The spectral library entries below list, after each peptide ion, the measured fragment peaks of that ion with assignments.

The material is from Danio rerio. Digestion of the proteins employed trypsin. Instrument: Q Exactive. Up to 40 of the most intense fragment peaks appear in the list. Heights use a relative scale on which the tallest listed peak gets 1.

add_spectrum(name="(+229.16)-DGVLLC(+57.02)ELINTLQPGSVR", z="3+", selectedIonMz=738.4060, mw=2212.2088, mzs=[175.120,402.219,468.098,498.270,501.287,515.295,614.373,727.457,756.433,971.525,1016.529], intensities=[0.19,0.18,0.15,0.16,0.25,0.79,1.00,0.68,0.21,0.22,0.64], assignment=["y1","b2","","y5-NH3","b3","y5","b4","b5","y7","y9","b7"])
Certainty: 99%

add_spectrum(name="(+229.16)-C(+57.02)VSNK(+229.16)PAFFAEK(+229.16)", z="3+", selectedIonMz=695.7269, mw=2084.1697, mzs=[110.072,120.081,158.130,169.097,175.157,186.153,188.160,230.170,315.260,361.211,362.206,376.276,390.201,461.276,473.330,489.269,505.318,510.310,524.305,559.331,561.272,576.302,576.356,594.352,608.350,630.366,646.344,667.888,690.342,707.370,723.423,746.445,819.408,870.491,890.478,892.482,965.036,1038.582,1771.913,1774.922], intensities=[0.06,0.07,0.07,0.05,0.09,0.07,0.10,1.00,0.05,0.05,0.08,0.36,0.21,0.06,0.14,0.08,0.11,0.09,0.14,0.07,0.12,0.09,0.16,0.07,0.09,0.06,0.09,0.05,0.11,0.11,0.13,0.12,0.09,0.06,0.06,0.07,0.10,0.25,0.06,0.05], assignment=["","imm F","","int. PA","","","","cleaved tag","","","a1","y1","b1","a2","","b2","y2","","b5²⁺","y3-NH3","","b3","y3","","b7²⁺","","","","b4","","y4","y9-H2O²⁺","","y5","","","","y7","",""])
Certainty: 99%

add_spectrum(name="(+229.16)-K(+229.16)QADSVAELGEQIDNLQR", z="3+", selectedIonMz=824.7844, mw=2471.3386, mzs=[137.436,149.101,175.119,230.171,303.179,451.280,494.797,530.305,530.334,544.331,566.354,579.849,644.371,645.331,1072.537,1185.619], intensities=[0.08,0.09,0.31,0.31,0.10,1.00,0.45,0.42,0.38,0.27,0.11,0.31,0.47,0.12,0.36,0.12], assignment=["","","y1","cleaved tag","y2","b4²⁺","b5²⁺","y4","","b6²⁺","","b7²⁺","b8²⁺","y5","y9","y10"])
Certainty: 99%